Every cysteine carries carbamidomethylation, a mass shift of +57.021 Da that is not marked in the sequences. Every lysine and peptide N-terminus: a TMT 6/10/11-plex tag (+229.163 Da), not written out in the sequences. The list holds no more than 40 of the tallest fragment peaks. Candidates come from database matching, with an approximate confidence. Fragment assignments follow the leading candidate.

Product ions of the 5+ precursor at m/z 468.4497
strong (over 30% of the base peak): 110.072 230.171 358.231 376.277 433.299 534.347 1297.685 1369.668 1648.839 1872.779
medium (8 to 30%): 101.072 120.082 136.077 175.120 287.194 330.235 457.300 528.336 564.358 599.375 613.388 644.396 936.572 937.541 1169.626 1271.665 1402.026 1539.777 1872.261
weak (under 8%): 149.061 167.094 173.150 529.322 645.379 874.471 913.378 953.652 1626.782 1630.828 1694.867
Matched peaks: 101.072 immonium Q, 110.072 immonium H, 136.077 immonium Y, 230.171 cleaved tag, 287.194 b1, 330.235 a2, 358.231 b2, 376.277 y1, 433.299 y2, 457.300 b3, 528.336 b4, 534.347 y3, 599.375 b5, 644.396 y4-18, 645.379 y4-17, 1169.626 parent^2+, 1369.668 b12, 1539.777 b14, 1626.782 y13
Proposed sequence: GAVAALGINYGDLGHQTGK with a calcium ion in place of two protons (+37.947 Da); the site is not settled
Est. probability: 90%
Protein match: ABC transporter substrate-binding protein (H16_A1399, Q0KBT6)
Protein positions: 256-274
Organism: Cupriavidus necator

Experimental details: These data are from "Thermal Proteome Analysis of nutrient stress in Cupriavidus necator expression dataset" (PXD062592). Species: Cupriavidus necator H16. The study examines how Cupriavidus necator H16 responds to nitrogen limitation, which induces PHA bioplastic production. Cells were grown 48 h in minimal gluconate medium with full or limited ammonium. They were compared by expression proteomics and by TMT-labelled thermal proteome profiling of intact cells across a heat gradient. Conditions of this sample: strain: H16; material: cells. The digest was prepared with trypsin. Instrument: Q Exactive. These are deconvoluted peaks, so an ion of higher charge, the precursor included, can appear at its 1+ m/z.